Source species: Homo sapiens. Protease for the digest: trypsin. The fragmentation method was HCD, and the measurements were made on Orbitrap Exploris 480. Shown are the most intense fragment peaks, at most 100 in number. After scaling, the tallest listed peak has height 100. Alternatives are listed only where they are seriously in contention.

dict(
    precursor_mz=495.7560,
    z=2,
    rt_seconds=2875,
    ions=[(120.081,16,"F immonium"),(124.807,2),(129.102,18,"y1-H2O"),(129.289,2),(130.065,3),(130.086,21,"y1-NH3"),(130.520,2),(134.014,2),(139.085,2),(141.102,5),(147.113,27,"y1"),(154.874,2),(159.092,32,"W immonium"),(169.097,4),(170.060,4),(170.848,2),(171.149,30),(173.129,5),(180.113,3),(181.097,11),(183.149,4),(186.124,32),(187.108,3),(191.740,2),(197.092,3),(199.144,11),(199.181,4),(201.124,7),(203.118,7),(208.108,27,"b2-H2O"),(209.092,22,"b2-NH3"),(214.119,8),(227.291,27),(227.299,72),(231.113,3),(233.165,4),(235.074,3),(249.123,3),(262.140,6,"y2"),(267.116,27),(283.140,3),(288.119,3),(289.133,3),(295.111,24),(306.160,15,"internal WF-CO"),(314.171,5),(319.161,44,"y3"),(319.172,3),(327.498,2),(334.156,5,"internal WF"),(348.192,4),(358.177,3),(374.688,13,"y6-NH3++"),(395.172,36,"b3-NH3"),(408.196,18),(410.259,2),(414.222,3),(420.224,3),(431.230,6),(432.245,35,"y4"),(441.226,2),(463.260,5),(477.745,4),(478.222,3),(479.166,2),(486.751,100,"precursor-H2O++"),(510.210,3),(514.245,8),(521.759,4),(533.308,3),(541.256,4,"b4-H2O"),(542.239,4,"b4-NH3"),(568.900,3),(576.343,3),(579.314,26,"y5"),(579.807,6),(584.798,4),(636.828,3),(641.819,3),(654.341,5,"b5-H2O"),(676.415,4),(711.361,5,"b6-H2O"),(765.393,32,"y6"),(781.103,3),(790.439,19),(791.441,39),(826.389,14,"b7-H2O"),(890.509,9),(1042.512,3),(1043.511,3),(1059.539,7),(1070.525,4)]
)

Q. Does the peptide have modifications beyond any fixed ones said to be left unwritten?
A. No, none to report.

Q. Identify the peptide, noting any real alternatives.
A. QPWFLGDK
How sure: firm

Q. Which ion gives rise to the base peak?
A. The signal at m/z 486.751 is annotated precursor-H2O++: the whole peptide after loss of water.

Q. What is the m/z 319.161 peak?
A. The m/z 319.161 peak is y3, meaning the last 3 residues (GDK), charge 1+.

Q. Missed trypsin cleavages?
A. Zero.

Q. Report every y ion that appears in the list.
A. y1, y2, y3, y4, y5 and y6.